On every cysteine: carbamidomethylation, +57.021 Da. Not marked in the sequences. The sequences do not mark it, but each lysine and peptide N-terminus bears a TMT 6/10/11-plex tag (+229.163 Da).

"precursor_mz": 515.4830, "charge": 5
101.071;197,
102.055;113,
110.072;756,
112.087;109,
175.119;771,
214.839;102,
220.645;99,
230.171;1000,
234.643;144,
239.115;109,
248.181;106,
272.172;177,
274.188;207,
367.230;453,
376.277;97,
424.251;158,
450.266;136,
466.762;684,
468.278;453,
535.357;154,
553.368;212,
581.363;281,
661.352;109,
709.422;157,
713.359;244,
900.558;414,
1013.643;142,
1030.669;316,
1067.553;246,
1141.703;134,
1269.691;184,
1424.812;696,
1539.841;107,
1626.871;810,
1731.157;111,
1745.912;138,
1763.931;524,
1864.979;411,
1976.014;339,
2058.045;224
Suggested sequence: HTLQTHSDKPYKCDR, 0.99
Modified residues: only the fixed ones | Cleavages seen: 10 of 14 | Taxon: Homo sapiens | Observed mass: 2572.379 Da | Residues whose order the peaks leave open: P10-D14
Labelled peaks: 175.119 (y1), 1067.553 (y6), 1424.812 (y7), 1539.841 (y8), 1626.871 (y9), 1763.931 (y10), 1864.979 (y11), 367.230 (b1), 468.278 (b2), 234.643 (b2²⁺), 581.363 (b3), 709.422 (b4), 1745.912 (y10-H2O), 1976.014 (y12-NH3), 450.266 (b2-H2O), 553.368 (a3), 239.115 (internal TH), 101.071 (immonium Q), 110.072 (immonium H), 112.087 (immonium R-NH3), 230.171 (whole tag)

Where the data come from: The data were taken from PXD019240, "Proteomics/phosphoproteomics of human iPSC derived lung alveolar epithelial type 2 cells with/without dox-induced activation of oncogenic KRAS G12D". Species: Homo sapiens. Sample conditions: strain: iPSC line with NKX2-1 GFP and SFTPC tdTomato reporters; material: iPSC-derived alveolar epithelial type 2 cells; genotype: doxycycline-inducible KRAS G12D in AAVS1; extract: whole proteome; tmt mix: doxycycline vs vehicle. The sample was digested using trypsin. The instrument was Q Exactive HF-X. Where isotope peaks gave a fragment's charge, it was converted to its singly charged m/z.